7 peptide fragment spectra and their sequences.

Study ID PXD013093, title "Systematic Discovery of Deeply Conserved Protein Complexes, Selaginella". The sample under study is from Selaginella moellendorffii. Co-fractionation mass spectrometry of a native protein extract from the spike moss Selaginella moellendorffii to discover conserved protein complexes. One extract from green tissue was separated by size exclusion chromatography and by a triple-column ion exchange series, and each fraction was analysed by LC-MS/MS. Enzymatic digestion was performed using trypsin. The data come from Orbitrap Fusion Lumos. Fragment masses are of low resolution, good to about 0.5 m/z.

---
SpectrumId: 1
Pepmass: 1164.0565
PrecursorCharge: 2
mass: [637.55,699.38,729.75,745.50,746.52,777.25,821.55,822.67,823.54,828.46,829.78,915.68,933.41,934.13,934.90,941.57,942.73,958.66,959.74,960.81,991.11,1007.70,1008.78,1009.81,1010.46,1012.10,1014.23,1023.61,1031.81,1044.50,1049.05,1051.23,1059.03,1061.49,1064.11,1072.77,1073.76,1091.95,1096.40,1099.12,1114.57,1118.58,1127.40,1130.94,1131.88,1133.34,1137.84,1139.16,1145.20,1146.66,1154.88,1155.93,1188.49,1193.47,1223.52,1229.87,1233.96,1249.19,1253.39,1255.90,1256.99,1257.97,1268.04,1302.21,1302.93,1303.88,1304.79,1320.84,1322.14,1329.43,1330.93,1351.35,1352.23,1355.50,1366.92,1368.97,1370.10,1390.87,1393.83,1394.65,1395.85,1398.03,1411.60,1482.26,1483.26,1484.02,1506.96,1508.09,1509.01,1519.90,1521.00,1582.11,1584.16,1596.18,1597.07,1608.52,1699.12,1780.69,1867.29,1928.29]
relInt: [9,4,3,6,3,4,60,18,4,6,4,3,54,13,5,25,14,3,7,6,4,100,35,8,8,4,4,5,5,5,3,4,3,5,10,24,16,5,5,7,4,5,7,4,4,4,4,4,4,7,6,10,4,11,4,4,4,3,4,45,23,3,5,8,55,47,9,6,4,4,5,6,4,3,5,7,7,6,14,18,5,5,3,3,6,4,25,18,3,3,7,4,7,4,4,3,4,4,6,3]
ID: [+42.0106]-ASSDQDVTLLTFWPSPFSMR
Estimated confidence: high
Modifications: acetylation on the N-terminus | Chemical formula: C105H155N25O33S | Calculated mass: 2326.0940 Da | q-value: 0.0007 | Protein: glutathione transferase (SELMODRAFT_181710, D8SQ14) | Position in protein: 2-21 | Taxon: Selaginella moellendorffii
Peak annotations: 637.55 y5 | 745.50 b7 | 746.52 b7 isotope | 821.55 y7 | 822.67 y7 isotope | 828.46 b8-H2O | 941.57 b9-H2O | 942.73 b9-H2O isotope | 959.74 b9 | 1007.70 y8 | 1008.78 y8 isotope | 1064.11 y18^2+ | 1072.77 b10 | 1073.76 b10 isotope | 1154.88 y9 | 1255.90 y10 | 1256.99 y10 isotope | 1302.93 b12-H2O | 1303.88 b12-H2O isotope | 1320.84 b12 | 1368.97 y11 | 1506.96 b13 | 1508.09 b13 isotope

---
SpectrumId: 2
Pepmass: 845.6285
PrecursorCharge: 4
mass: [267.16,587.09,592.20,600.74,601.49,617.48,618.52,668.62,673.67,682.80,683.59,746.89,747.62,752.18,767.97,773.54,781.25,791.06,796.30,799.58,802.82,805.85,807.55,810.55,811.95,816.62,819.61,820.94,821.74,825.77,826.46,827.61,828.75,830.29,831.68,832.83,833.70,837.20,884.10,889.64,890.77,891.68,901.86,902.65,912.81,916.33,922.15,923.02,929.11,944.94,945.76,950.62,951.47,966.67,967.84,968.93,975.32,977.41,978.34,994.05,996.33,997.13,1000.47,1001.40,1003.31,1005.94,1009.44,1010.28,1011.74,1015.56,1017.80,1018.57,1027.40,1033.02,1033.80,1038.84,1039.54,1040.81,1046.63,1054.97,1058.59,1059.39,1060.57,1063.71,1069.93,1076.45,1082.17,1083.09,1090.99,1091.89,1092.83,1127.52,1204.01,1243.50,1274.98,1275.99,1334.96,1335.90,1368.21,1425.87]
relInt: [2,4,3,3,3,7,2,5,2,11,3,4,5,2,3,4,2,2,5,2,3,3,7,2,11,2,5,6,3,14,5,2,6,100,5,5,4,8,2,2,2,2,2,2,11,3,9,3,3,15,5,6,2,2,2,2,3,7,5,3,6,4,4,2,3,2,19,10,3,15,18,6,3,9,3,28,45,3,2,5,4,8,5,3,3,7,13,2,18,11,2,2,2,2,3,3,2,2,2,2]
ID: HEAGHNWGSSHYEGGGRPEGPTIM[+15.9949]SDNQLSR
Estimated confidence: very high
Modifications: oxidation on M24 | Chemical formula: C140H207N47O50S | Calculated mass: 3378.4821 Da | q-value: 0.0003
Peak annotations: 617.48 y5 | 618.52 y5 isotope | 922.15 b26^3+ | 944.94 y18^2+ | 1038.84 y29^3+ | 1090.99 y20^2+

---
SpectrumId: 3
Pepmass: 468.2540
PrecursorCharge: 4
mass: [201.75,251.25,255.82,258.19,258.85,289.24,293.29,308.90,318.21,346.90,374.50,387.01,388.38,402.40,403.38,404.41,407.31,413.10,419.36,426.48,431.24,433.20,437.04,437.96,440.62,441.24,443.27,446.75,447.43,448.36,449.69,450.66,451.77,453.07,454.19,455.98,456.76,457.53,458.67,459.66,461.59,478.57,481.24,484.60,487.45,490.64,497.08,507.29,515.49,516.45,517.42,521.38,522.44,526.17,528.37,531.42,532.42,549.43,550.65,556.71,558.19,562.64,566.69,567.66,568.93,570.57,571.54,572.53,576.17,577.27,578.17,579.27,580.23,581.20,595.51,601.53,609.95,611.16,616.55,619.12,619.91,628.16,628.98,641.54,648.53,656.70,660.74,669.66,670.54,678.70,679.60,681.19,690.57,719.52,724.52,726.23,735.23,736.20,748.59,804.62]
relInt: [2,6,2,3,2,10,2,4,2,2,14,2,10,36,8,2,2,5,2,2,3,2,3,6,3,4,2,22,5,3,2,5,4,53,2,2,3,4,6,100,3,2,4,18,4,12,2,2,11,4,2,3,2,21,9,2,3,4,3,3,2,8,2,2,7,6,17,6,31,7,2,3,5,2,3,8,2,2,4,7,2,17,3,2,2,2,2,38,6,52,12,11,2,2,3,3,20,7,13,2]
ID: GKPVQGFNHSTTTLLNR
Estimated confidence: very high
Modifications: none | Chemical formula: C81H132N26O25 | Calculated mass: 1868.9857 Da | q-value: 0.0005 | Protein: Glucose-6-phosphate isomerase (SELMODRAFT_104526, D8RXP9) | Position in protein: 533-549 | Taxon: Selaginella moellendorffii
Peak annotations: 289.24 y2 | 402.40 y3 | 403.38 y3 isotope | 490.64 b14^3+ | 515.49 y4 | 516.45 y4 isotope | 528.37 b15^3+ | 562.64 y15^3+ | 616.55 y5 | 628.16 b12^2+ | 669.66 b13-H2O^2+ | 678.70 b13^2+ | 681.19 y12^2+ | 735.23 b14^2+

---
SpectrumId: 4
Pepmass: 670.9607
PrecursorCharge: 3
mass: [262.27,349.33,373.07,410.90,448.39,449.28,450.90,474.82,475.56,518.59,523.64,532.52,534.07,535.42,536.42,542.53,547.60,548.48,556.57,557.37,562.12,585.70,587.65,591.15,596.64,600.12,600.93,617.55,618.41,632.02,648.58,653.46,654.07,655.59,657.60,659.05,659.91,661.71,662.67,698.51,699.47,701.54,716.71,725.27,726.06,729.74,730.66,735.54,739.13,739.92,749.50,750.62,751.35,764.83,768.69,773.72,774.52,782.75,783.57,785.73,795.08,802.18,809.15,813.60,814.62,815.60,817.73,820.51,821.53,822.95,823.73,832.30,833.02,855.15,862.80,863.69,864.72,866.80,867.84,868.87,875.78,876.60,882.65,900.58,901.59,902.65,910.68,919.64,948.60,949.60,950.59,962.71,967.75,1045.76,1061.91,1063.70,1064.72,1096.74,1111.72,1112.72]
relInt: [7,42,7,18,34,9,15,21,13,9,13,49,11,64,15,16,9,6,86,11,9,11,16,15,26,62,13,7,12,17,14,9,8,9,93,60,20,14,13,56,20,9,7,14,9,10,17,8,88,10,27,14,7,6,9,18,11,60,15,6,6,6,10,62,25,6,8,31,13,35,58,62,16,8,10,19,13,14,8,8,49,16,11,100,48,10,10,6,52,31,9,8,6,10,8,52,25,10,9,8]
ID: FHADFMAQYSDYSVSSR
Estimated confidence: very high
Modifications: none | Chemical formula: C89H123N23O29S | Calculated mass: 2009.8578 Da | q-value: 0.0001 | Protein: Aminotransferase class I/classII large domain-containing protein (SELMODRAFT_145611, D8RBH6) | Position in protein: 464-480 | Taxon: Selaginella moellendorffii
Peak annotations: 262.27 y2 | 349.33 y3 | 410.90 b7^2+ | 448.39 y4 | 449.28 y4 isotope | 450.90 y8^2+ | 474.82 b8^2+ | 532.52 y9^2+ | 535.42 y5 | 536.42 y5 isotope | 556.57 b9^2+ | 596.64 y10^2+ | 600.12 b10^2+ | 618.41 b5 | 632.02 y11^2+ | 648.58 b11-H2O^2+ | 657.60 b11^2+ | 698.51 y6 | 699.47 y6 isotope | 739.13 b12^2+ | 749.50 b6 | 750.62 b6 isotope | 782.75 b13^2+ | 813.60 y7 | 814.62 y7 isotope | 820.51 b7 | 821.53 b7 isotope | 832.30 b14^2+ | 875.78 b15^2+ | 900.58 y8 | 901.59 y8 isotope | 948.60 b8 | 949.60 b8 isotope | 1063.70 y9 | 1064.72 y9 isotope

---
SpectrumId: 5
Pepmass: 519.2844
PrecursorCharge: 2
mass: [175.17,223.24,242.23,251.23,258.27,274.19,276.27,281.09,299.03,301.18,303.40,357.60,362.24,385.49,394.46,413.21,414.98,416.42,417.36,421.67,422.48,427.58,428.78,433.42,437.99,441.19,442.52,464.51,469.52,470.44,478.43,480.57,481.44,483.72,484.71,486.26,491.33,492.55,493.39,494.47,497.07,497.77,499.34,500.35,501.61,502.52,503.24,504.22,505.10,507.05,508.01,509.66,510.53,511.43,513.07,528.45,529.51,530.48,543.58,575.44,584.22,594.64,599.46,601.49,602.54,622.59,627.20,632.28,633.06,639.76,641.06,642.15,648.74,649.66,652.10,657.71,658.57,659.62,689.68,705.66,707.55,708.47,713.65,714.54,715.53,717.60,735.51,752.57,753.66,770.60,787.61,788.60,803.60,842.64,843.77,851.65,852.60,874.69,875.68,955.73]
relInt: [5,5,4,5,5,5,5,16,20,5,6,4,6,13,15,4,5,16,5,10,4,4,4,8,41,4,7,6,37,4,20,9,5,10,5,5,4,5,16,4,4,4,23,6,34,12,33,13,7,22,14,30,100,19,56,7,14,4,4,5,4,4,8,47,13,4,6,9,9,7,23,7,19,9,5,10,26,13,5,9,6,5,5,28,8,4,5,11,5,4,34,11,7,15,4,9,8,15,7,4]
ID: YSEELLKR
Estimated confidence: very high
Modifications: none | Chemical formula: C46H76N12O15 | Calculated mass: 1036.5553 Da | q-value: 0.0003 | Protein: NADP-dependent oxidoreductase domain-containing protein (SELMODRAFT_267791, D8RU64) | Position in protein: 319-326 | Taxon: Selaginella moellendorffii
Peak annotations: 175.17 y1 | 223.24 a2 | 251.23 b2 | 303.40 y2 | 362.24 b3-H2O | 394.46 y6^2+ | 416.42 y3 | 417.36 y3 isotope | 437.99 y7^2+ | 491.33 b4-H2O | 510.53 p-H2O^2+ | 529.51 y4 | 530.48 y4 isotope | 658.57 y5 | 659.62 y5 isotope | 735.51 b6 | 770.60 y6-NH3 | 787.61 y6 | 788.60 y6 isotope | 874.69 y7 | 875.68 y7 isotope

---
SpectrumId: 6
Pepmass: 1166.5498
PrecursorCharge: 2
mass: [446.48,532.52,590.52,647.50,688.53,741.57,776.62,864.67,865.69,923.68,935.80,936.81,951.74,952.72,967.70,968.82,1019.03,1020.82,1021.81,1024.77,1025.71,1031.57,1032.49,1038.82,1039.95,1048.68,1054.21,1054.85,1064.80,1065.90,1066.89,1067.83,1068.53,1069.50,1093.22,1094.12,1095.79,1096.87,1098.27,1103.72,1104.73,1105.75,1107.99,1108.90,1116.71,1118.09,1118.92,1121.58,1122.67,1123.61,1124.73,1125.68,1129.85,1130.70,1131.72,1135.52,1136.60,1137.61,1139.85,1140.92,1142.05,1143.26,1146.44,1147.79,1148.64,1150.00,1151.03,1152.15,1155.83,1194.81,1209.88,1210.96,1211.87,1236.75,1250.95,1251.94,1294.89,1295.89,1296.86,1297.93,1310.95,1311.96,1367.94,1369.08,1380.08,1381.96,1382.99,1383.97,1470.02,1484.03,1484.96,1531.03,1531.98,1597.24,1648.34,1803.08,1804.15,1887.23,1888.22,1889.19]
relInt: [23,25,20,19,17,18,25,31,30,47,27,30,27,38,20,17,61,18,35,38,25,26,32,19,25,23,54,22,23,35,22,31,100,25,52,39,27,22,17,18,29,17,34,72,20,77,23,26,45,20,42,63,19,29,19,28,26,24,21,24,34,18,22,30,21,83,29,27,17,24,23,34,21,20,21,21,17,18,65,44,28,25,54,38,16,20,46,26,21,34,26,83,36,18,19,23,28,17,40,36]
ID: [-17.0265]-QAGPATVELTSTEEAGDFVGQNK
Estimated confidence: high
Modifications: cyclisation to pyroglutamate on the N-terminus | Chemical formula: C99H154N26O39 | Calculated mass: 2331.0866 Da | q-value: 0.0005 | Protein: Protein disulfide-isomerase (SELMODRAFT_142613, D8R0G0) | Position in protein: 134-156 | Taxon: Selaginella moellendorffii
Peak annotations: 446.48 y4 | 864.67 y8 | 1121.58 b12-H2O

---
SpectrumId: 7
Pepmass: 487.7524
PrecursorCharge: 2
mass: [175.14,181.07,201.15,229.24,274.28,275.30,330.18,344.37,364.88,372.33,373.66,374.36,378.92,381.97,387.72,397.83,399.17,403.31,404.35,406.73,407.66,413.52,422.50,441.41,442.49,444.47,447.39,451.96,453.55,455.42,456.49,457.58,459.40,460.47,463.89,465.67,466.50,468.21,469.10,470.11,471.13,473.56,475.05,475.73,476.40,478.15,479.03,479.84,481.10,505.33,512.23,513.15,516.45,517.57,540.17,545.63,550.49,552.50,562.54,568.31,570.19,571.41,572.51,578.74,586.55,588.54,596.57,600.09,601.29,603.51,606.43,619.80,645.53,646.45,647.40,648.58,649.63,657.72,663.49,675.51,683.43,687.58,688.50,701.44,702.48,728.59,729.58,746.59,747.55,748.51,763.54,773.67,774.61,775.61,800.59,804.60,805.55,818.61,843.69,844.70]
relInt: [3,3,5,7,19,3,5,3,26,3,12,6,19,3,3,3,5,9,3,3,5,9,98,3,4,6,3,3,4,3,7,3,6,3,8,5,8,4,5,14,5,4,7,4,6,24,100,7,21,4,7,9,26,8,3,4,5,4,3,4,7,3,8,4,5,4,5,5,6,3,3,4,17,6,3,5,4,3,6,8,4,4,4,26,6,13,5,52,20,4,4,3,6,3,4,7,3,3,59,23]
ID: MPTELEVR
Estimated confidence: very high
Modifications: none | Chemical formula: C41H71N11O14S | Calculated mass: 973.4903 Da | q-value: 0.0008
Peak annotations: 229.24 b2 | 274.28 y2 | 364.88 y6-H2O^2+ | 403.31 y3 | 404.35 y3 isotope | 413.52 y7-H2O^2+ | 422.50 y7^2+ | 459.40 b4 | 479.03 p-H2O^2+ | 516.45 y4 | 517.57 y4 isotope | 572.51 b5 | 645.53 y5 | 646.45 y5 isotope | 683.43 b6-H2O | 701.44 b6 | 702.48 b6 isotope | 728.59 y6-H2O | 746.59 y6 | 747.55 y6 isotope | 800.59 b7 | 843.69 y7 | 844.70 y7 isotope